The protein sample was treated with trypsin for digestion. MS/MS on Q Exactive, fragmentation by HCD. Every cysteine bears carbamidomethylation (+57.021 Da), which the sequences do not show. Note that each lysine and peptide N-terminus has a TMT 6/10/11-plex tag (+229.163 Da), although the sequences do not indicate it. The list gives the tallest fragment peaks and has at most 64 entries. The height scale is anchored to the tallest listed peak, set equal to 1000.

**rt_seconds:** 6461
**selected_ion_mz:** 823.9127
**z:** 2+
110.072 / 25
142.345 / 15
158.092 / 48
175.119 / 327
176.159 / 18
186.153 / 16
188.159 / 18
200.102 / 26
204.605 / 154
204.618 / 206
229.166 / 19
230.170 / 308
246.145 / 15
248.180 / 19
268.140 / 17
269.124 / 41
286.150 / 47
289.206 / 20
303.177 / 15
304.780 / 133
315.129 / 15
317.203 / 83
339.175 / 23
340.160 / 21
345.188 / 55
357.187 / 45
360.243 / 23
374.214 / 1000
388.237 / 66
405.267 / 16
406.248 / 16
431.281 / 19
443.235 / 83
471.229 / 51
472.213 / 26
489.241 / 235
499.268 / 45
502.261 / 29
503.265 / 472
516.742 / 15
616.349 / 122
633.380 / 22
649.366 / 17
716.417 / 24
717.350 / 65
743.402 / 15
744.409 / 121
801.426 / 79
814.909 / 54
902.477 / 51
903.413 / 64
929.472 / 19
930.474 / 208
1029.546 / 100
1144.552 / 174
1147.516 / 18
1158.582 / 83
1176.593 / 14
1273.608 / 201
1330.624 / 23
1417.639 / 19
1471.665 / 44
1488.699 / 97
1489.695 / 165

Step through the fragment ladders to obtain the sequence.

The precursor, m/z 823.9127 with charge state 2+, has neutral mass 1645.811 Da.

For the y series, read from the C-terminus and start from water plus a proton (19.018):
y1 175.119: +156.101 = R
y2 303.177: +128.058 = Q
y3 374.214: +71.037 = A
y4 489.241: +115.027 = perhaps D
y6 717.350: +228.109 = possibly D + L/I, or E + V, or M + P
y? 903.413: +186.063 = possibly W, or A + D, or E + G
y? 1144.552: +241.139 = possibly L/I + Q
y? 1330.624: +186.072 = possibly W, or A + D, or E + G
Spacing between the final y ion and MH+: 316.19 = S with the terminal +229.16

Stepping through the b ions from the N-terminus, beginning from a proton (1.007):
b1 317.203: +316.196 = S with the terminal +229.16
b2 388.237: +71.034 = A
b3 503.265: +115.028 = D
b4 616.349: +113.084 = L/I
b5 744.409: +128.060 = Q
b6 801.426: +57.017 = G
b7 930.474: +129.048 = E
b8 1029.546: +99.072 = V
b9 1158.582: +129.036 = E
b10 1273.608: +115.026 = perhaps D
The last b ion falls 355.20 short of MH+ minus water, which corresponds to a stretch that the mass alone does not identify

So far the sequence reads SADLQGEVE<gap 115.026>AQR, with masses in place of the unread parts. Leu and Ile weigh the same, so both are written L.

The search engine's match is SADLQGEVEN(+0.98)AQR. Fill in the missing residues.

115.026 = N(+0.98) (calculated 115.027)
The whole peptide comes to 1645.811 Da, against 1645.811 measured.

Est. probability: 99%
Marked peaks: 158.09: y1-NH3, 175.12: y1, 200.10: int. AQ, 230.17: intact tag, 286.15: y2-NH3, 289.21: a1, 303.18: y2, 315.13: int. QGE, 317.20: b1, 357.19: y3-NH3, 360.24: a2, 374.21: y3, 388.24: b2, 471.23: y4-H2O, 472.21: y4-NH3, 489.24: y4, 503.27: b3, 616.35: b4, 716.42: a5, 717.35: y6, 744.41: b5, 801.43: b6, 814.91: parent-H2O^2, 902.48: a7, 903.41: y8, 930.47: b7, 1029.55: b8, 1144.55: y10, 1158.58: b9, 1273.61: b10, 1330.62: y12